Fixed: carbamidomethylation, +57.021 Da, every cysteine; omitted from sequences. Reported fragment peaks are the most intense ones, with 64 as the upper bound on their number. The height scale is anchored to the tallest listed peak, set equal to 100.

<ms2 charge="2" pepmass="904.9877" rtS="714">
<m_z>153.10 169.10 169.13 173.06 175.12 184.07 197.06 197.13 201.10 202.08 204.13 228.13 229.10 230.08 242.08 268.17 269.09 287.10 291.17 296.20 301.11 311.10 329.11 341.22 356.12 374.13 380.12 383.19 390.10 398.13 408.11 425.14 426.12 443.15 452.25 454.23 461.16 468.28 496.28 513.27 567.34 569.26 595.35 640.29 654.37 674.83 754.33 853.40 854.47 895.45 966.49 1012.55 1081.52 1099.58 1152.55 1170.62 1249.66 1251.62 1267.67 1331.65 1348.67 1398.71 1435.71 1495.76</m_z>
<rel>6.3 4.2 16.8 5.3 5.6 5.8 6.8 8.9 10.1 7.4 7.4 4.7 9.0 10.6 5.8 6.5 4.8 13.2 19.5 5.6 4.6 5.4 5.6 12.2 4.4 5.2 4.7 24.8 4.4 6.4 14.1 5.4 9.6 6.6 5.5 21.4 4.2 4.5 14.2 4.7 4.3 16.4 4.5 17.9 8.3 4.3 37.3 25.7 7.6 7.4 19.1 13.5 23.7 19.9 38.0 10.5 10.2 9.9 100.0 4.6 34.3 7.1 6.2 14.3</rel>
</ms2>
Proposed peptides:
1) LSLPMPASGTSLSAAIHR [secure]
Modified residues: none
Identified fragments: 175.12 is y1 | 654.37 is y6 | 1012.55 is y10 | 1099.58 is y11 | 1170.62 is y12 | 1267.67 is y13 | 1398.71 is y14 | 1495.76 is y15 | 1249.66 is y13-H2O | 296.20 is b3-H2O

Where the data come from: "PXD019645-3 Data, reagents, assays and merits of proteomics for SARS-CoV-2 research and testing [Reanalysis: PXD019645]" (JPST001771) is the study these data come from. Sample conditions: material: cells. Protease: trypsin. Instrument for these spectra: Orbitrap Fusion Lumos.